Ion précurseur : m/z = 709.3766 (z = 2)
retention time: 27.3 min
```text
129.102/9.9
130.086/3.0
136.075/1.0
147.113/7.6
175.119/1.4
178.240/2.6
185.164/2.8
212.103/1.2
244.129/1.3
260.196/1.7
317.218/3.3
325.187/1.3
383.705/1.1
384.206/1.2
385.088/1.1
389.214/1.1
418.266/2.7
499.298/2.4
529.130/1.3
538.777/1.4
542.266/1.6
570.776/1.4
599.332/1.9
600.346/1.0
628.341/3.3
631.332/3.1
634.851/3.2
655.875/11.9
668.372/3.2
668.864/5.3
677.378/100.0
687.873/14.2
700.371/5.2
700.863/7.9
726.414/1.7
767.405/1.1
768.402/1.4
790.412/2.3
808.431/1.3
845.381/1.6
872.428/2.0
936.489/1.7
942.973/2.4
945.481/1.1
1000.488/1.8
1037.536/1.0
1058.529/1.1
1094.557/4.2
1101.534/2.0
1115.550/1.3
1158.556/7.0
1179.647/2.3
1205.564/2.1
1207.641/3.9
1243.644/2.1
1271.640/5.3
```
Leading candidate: (carb)-ISVREPM(ox)QTGIK
Confidence: moderate
Other contenders: (carb)-ISVREP(ox)MQTGIK (very low)
Protein match: ATP synthase F(1) complex subunit alpha, mitochondrial (ATP5F1A, P25705) | Location: 183-194 | Protein's organism: Homo sapiens | Measured neutral mass: 1416.739 Da
Interpreted peaks under the best match:
a1 129.102
y1-NH3 130.086
y1 147.113
b2 244.129
y2 260.196
y3 317.218
b3-H2O 325.187
y4 418.266
b4 499.298
b9-H2O²⁺ 542.266
b10-H2O²⁺ 570.776
y11-CH4SO²⁺ 599.332
a5 600.346
b5 628.341
y11²⁺ 631.332
prec-CH4SO²⁺ 677.378
prec-H2O²⁺ 700.371
prec-NH3²⁺ 700.863
y7-CH4SO 726.414
y7 790.412
b7-CH4SO 808.431
b7 872.428
b8-CH4SO 936.489
b8 1000.488
b9-CH4SO 1037.536
y9-NH3 1058.529
b10-CH4SO 1094.557
b9 1101.534
b10 1158.556
b11-CH4SO 1207.641
y11-H2O 1243.644
b11 1271.640

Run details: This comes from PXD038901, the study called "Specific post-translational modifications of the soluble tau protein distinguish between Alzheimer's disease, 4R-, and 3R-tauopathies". organism=Homo sapiens. Sample details: material: post mortem brain cortex. Digestion protease: trypsin. These are HCD spectra acquired on Orbitrap Fusion Lumos.